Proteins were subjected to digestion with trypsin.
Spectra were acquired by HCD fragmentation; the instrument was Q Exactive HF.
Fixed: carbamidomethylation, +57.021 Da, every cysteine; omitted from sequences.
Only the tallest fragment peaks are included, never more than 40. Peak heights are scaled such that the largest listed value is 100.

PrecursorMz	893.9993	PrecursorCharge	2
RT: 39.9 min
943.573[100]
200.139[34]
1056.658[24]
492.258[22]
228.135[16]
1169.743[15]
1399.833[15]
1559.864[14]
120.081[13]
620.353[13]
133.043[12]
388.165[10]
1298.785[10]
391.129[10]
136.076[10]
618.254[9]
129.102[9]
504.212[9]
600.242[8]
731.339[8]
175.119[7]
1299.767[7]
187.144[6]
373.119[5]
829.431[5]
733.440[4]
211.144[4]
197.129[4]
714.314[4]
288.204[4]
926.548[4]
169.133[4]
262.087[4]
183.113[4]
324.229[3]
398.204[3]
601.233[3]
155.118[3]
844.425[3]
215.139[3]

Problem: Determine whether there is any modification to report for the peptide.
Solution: Negative.

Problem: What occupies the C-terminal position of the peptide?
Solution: R = arginine.

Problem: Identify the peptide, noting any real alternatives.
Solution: NICTELLPLIKPYGR
Certainty: 0.99

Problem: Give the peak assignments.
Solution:
y8	943.573
a2	200.139
y9	1056.658
y4	492.258
b2	228.135
y10	1169.743
y12	1399.833
y13	1559.864
y5	620.353
imm(C(cam))	133.043
b3	388.165
y11	1298.785
internal-CTE	391.129
imm(Y)	136.076
b5	618.254
internal-ICTE	504.212
b5-18	600.242
b6	731.339
y1	175.119
internal-CTE-18	373.119
y6	733.440
internal-LP	211.144
b6-17	714.314
y8-17	926.548
internal-CT	262.087
internal-LLP	324.229
b5-17	601.233
b7	844.425